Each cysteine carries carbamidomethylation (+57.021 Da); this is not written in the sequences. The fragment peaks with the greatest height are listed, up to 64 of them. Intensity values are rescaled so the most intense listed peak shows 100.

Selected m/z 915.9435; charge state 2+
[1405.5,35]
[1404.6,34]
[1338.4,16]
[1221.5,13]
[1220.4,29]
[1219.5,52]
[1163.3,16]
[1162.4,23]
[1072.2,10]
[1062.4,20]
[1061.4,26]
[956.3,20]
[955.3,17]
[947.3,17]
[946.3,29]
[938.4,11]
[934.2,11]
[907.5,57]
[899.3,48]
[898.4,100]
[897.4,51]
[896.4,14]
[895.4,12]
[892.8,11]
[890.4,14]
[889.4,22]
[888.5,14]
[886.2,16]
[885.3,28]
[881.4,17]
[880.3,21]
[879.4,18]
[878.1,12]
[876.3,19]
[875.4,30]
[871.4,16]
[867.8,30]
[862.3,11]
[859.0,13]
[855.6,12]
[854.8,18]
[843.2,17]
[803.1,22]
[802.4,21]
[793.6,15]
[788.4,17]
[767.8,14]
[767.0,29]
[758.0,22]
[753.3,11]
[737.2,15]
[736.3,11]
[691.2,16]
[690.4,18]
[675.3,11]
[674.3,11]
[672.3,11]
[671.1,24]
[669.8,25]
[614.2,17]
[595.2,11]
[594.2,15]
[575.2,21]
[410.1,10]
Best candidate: GGLAQGQGTDASNVEEAVK
Certainty: 99%
Alternative assignments: -
Elemental formula: C74H123N23O31
Monoisotopic mass: 1829.8755 Da
Bond coverage: 11 of 18
Measured neutral mass: 1829.872 Da
Residues the ladder does not order: G6-Q7, N13-V14, E15-K19
Labelled peaks: 410.1: b5-NH3 | 575.2: y5 | 594.2: b7-H2O | 674.3: y6 or y13^2 | 753.3: b9-NH3 | 767.0: y15^2 | 788.4: y7 | 802.4: y16^2 | 859.0: y17^2 | 875.4: y8 | 876.3: y8 iso1 | 885.3: b10 | 886.2: b10 iso1 | 946.3: y9 | 947.3: y9 iso1 | 956.3: b11 | 1061.4: y10 | 1062.4: y10 iso1 | 1162.4: y11 | 1163.3: y11 iso1 | 1219.5: y12 | 1220.4: y12 iso1 | 1404.6: y14 | 1405.5: y14 iso1

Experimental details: Enzymatic digestion was performed using trypsin. Fragmentation: CID. Expect fragment mass errors of up to 0.5 m/z.